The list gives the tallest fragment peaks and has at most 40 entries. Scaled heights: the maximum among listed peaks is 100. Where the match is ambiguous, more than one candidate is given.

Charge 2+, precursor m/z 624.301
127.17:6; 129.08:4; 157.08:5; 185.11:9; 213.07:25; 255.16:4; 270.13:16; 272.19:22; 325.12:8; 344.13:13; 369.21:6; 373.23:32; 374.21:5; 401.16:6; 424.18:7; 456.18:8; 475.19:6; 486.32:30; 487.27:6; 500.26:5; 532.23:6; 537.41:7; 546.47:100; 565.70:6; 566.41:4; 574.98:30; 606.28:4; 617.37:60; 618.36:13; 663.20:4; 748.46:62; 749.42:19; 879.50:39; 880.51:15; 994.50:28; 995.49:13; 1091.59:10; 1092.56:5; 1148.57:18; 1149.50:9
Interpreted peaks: 272.19 -> y2+, 373.23 -> y3+, 486.32 -> y4+, 617.37 -> y5+, 748.46 -> y6+, 879.50 -> y7+, 994.50 -> y8+, 1091.59 -> y9+, 546.47 -> y9++, 1148.57 -> y10+, 574.98 -> y10++, 369.21 -> b4+, 500.26 -> b5+, 255.16 -> y2-NH3+, 129.08 -> a2+, 374.21 -> y3+ 13C, 487.27 -> y4+ 13C, 618.36 -> y5+ 13C, 749.42 -> y6+ 13C, 880.51 -> y7+ 13C, 995.49 -> y8+ 13C, 1092.56 -> y9+ 13C, 1149.50 -> y10+ 13C
Candidates, best first:
#1 VGPDMMMLTPR [99%]
PTMs: none; Formula: C52H90N14O15S3; Theoretical neutral mass: 1246.5872 Da; Matched intensity: 79%; Bond coverage: 9 of 10; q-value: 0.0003; From protein: cellulase (Ccel_1207, B8I0I9); Position in protein: 523-533; Species: Ruminiclostridium cellulolyticum; Observed mass: 1246.587 Da

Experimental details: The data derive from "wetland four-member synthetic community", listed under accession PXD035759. Recorded for this sample: organism: Ruminiclostridium cellulolyticum + Desulfovibrio vulgaris + Methanospirillum hungatei + Methanosaeta concilii; strain: H10 + Hildenborough + JF-1 + GP6; material: cells (quad-culture cell pellet); medium: modified VM medium with 10 g/L cellulose. The proteins had been digested by trypsin. Run on LTQ Orbitrap Elite, fragmented with HCD. Fragment tolerance: 0.5 m/z.